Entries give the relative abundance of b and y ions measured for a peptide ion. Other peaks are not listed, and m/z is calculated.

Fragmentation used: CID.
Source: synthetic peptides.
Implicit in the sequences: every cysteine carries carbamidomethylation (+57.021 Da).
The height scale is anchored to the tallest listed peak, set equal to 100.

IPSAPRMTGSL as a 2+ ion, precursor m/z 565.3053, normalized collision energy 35
211.144=3 <b2>
219.134=1 <y2>
276.155=1 <y3>
298.176=1 <b3>
369.213=4 <b4>
377.203=1 <y4>
377.207=1 <b7++>
381.202=4 <y7++>
427.731=1 <b8++>
456.242=1 <b9++>
460.237=2 <y9++>
466.266=1 <b5>
499.758=17 <b10++>
508.244=3 <y5>
508.763=100 <y10++>
664.345=1 <y6>
753.408=1 <b7>
761.397=16 <y7>
832.435=4 <y8>
854.455=1 <b8>
911.477=3 <b9>
919.467=19 <y9>
998.509=2 <b10>
1016.519=4 <y10>

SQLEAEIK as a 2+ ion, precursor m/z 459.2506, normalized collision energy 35
147.113=2 <y1>
216.098=43 <b2>
260.197=10 <y2>
295.163=1 <y5++>
329.182=11 <b3>
351.705=1 <y6++>
389.239=2 <y3>
415.735=3 <y7++>
460.277=1 <y4>
529.262=2 <b5>
589.319=27 <y5>
658.304=5 <b6>
702.403=100 <y6>
771.388=4 <b7>
830.462=1 <y7>

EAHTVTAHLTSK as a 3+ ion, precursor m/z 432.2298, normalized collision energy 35
147.113=11 <y1>
169.577=1 <b3++>
201.087=9 <b2>
220.100=1 <b4++>
224.642=1 <y4++>
234.145=6 <y2>
269.635=1 <b5++>
293.171=76 <y5++>
320.158=46 <b6++>
328.690=17 <y6++>
335.193=33 <y3>
338.146=18 <b3>
355.677=2 <b7++>
379.214=42 <y7++>
428.748=18 <y8++>
439.194=3 <b4>
448.277=77 <y4>
479.272=100 <y9++>
480.749=11 <b9++>
531.272=5 <b10++>
547.801=77 <y10++>
574.788=66 <b11++>
585.336=34 <y5>
639.310=2 <b6>
656.373=17 <y6>
710.347=5 <b7>
757.420=16 <y7>
847.406=1 <b8>
856.489=2 <y8>
957.536=1 <y9>
960.490=1 <b9>

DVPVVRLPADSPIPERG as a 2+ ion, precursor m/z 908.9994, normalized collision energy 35
312.155=1 <b3>
361.183=1 <y3>
411.224=1 <b4>
458.236=2 <y4>
471.238=1 <y9++>
474.287=1 <b9++>
510.292=1 <b5>
519.764=1 <y10++>
571.320=1 <y5>
575.317=1 <b11++>
576.306=1 <y11++>
654.357=1 <y12++>
666.393=2 <b6>
668.373=2 <y6>
680.385=1 <b13++>
703.891=1 <y13++>
753.425=1 <y14++>
755.405=84 <y7>
779.477=2 <b7>
793.433=2 <b15++>
801.952=10 <y15++>
851.486=100 <y16++>
870.432=1 <y8>
871.483=4 <b16++>
876.530=2 <b8>
941.469=1 <y9>
947.567=22 <b9>
1038.521=7 <y10>
1062.594=64 <b10>
1149.626=1 <b11>
1151.605=4 <y11>
1246.679=1 <b12>
1307.707=1 <y12>
1359.763=3 <b13>
1406.775=1 <y13>
1456.816=1 <b14>
1505.844=1 <y14>
1585.858=1 <b15>
1602.896=1 <y15>